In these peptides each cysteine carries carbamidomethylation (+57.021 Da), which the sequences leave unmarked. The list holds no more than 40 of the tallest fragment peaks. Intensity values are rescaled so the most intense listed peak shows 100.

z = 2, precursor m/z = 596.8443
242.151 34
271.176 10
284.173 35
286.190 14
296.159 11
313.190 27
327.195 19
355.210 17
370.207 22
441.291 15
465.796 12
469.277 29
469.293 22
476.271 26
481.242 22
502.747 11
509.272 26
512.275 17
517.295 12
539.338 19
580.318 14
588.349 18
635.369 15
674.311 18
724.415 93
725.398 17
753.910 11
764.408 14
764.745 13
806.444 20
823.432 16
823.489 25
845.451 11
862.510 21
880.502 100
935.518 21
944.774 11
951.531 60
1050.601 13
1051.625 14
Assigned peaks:
284.17 y2 +HK
355.21 y3 +A
880.50 y7
951.53 y8 +A
476.27 y8++
242.15 b2 +LQ
313.19 b3 +A
725.40 b6 +QQR
296.16 b3-NH3
Proposed sequence: LQAQQRLAHK
How sure: tentative
Measured neutral mass: 1191.674 Da

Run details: Species: Ovis aries. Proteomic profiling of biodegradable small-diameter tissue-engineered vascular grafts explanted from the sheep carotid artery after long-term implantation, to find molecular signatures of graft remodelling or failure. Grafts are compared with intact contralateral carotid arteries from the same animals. The digest was prepared with trypsin. The mass spectrometer used for acquisition was timsTOF Pro.